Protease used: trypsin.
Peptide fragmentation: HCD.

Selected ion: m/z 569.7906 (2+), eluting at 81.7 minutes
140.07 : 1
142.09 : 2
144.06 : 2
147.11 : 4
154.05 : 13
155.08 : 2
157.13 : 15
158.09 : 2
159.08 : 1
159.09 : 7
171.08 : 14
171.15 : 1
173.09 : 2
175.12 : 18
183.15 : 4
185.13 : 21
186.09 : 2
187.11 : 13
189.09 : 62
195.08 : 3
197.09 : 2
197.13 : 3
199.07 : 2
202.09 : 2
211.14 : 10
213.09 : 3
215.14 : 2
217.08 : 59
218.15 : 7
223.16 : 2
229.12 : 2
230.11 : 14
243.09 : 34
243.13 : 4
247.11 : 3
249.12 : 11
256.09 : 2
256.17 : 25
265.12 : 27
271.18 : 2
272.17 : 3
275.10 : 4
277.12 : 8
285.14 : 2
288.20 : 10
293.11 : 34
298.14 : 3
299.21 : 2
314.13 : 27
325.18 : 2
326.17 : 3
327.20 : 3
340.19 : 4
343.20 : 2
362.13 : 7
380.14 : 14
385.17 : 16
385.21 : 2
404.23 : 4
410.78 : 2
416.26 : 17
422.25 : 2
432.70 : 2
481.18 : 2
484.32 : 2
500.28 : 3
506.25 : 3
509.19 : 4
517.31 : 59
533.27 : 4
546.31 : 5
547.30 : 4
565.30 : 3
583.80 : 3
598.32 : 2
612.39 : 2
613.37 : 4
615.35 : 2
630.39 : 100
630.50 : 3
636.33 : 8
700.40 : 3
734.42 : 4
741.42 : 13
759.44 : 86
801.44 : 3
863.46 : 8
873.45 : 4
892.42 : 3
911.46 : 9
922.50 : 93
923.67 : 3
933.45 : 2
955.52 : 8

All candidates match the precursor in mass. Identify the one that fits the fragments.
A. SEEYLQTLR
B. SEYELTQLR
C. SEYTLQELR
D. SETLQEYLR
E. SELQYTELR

Chosen: B (SEYELTQLR). Matched b and y ions by option: 7 for A, 10 for B, 6 for C, 4 for D and 4 for E.

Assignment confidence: 0.99
Peak annotations: 158.09 y1-NH3, 175.12 y1, 189.09 a2, 197.13 int. LT-H2O, 199.07 b2-H2O, 215.14 int. LT, 217.08 b2, 230.11 int. TQ, 243.13 int. EL, 265.12 int. EY-CO, 271.18 y2-NH3, 275.10 int. EY-H2O, 288.20 y2, 293.11 int. EY, 325.18 int. LTQ-H2O, 343.20 int. LTQ, 362.13 b3-H2O, 380.14 b3, 416.26 y3, 500.28 y4-NH3, 509.19 b4, 517.31 y4, 630.39 y5, 741.42 y6-H2O, 759.44 y6, 922.50 y7